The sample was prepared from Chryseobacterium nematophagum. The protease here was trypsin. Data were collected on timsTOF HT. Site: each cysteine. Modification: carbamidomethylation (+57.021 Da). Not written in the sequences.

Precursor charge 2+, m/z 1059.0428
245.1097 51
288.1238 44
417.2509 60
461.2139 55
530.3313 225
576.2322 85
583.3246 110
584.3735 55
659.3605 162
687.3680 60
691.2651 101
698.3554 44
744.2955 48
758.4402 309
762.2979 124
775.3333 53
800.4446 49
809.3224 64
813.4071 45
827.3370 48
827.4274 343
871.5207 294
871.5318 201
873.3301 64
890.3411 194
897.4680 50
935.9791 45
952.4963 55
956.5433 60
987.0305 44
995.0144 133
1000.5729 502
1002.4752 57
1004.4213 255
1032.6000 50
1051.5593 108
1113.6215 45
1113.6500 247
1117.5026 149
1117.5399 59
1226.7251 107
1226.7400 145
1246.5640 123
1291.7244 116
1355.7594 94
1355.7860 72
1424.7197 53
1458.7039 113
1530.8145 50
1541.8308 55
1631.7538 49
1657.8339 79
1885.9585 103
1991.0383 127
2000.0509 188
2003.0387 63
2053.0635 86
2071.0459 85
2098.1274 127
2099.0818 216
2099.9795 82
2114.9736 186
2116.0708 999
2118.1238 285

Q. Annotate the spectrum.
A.
y3: 417.25
b4: 461.21
y4: 530.33
b5: 576.23
y5: 659.36
b6: 691.27
b7-H2O: 744.30
y6: 758.44
b7: 762.30
b8-CH4SO: 827.34
y7: 871.52
b8-H2O: 873.33
y8: 1000.57
b9: 1004.42
y9: 1113.65
b10: 1117.50
y10: 1226.74
b11: 1246.56
y11: 1355.79
b13: 1458.70
y13: 1541.83
y16-NH3: 1885.96

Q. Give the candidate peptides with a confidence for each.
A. VDM[+15.9949]VDDAELLELVELELR
P(correct): 99%

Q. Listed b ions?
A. b4, b5, b6, b7, b9, b10, b11 and b13.